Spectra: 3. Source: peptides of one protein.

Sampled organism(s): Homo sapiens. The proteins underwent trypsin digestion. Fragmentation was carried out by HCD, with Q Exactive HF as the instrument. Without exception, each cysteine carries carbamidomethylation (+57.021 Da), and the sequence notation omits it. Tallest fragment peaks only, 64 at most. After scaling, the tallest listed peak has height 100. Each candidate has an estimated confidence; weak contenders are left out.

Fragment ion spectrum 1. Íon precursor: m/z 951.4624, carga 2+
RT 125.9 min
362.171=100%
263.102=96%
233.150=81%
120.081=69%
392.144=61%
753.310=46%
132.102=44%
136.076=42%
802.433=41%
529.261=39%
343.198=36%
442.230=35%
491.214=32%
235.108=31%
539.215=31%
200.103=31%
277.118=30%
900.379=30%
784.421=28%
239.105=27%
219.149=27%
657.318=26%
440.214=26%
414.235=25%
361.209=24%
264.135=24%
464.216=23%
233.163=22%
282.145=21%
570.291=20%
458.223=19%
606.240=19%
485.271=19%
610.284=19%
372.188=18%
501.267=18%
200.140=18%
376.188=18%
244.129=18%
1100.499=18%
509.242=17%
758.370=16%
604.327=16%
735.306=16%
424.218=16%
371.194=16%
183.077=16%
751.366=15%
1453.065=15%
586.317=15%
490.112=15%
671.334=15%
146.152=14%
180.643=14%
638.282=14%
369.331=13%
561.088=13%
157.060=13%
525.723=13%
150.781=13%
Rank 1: FDVFEDFISPTTAAQTL
Chance of being right: 99%
Peak labels: y1 = 132.102, y2 = 233.150, y3 = 361.209, y6 = 604.327, y8 = 802.433, b2 = 263.102, b3 = 362.171, b4 = 509.242, b5 = 638.282, b6 = 753.310, b7 = 900.379, b9 = 1100.499, y3-H2O = 343.198, y4-H2O = 414.235, y5-H2O = 485.271, y6-H2O = 586.317, y8-H2O = 784.421, b6-H2O = 735.306, a2 = 235.108, a5 = 610.284, internal AQ = 200.103, internal TAA = 244.129, internal FE = 277.118, internal PTTA = 371.194, internal TAAQ = 372.188, internal VFE = 376.188, internal FED = 392.144, internal PTTAA = 442.230, internal DVFE = 491.214, internal FEDF = 539.215, internal PTTAAQ = 570.291, F immonium = 120.081

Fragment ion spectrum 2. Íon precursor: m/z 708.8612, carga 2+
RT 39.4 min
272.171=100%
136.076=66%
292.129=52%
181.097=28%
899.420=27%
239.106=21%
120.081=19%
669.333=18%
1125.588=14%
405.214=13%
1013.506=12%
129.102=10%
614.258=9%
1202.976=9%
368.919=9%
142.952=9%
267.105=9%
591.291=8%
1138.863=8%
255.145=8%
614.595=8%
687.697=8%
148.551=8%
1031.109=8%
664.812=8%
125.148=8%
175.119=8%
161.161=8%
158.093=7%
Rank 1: YQILTEPNADPR
Chance of being right: 99%
Peak labels: y1 = 175.119, y2 = 272.171, y6 = 669.333, y8 = 899.420, y10 = 1125.588, b2 = 292.129, b3 = 405.214, y1-NH3 = 158.093, y2-NH3 = 255.145, b9-NH3 = 1013.506, Y immonium = 136.076

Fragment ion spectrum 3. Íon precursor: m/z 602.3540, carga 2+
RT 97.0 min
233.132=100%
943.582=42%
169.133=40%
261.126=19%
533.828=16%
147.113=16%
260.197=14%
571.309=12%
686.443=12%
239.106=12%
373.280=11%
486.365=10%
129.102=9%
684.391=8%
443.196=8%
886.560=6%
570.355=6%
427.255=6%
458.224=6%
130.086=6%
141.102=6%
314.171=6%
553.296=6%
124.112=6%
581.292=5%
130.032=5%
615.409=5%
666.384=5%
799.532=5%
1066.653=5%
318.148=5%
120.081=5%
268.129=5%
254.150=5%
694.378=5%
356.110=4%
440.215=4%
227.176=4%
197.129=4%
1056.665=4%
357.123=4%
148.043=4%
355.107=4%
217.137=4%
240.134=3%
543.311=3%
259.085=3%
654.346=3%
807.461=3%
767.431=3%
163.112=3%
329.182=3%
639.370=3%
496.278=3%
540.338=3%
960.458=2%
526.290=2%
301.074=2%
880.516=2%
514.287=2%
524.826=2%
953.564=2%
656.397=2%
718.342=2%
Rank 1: M[Oxidation]IGSLAEILLK
Chance of being right: 99%
Peak labels: y1 = 147.113, y2 = 260.197, y3 = 373.280, y4 = 486.365, y5 = 615.409, y6 = 686.443, y7 = 799.532, y8 = 886.560, y9 = 943.582, y10 = 1056.665, b2 = 261.126, b3 = 318.148, b7 = 718.342, y1-H2O = 129.102, y1-NH3 = 130.086, b2-CH4SO = 197.129, b3-CH4SO = 254.150, b7-CH4SO = 654.346, b8-CH4SO = 767.431, b9-CH4SO = 880.516, a2 = 233.132, p-CH4SO 2+ = 570.355, internal IL = 227.176, internal LAE = 314.171, internal GSLA = 329.182, internal LAEI = 427.255

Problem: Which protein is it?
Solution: Importin-7 (IPO7, O95373).

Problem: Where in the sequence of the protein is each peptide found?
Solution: FDVFEDFISPTTAAQTL (380-396), YQILTEPNADPR (416-427), MIGSLAEILLK (435-445).

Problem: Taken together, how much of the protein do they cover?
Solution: Residue count: 40 covered of 1038 total (4%).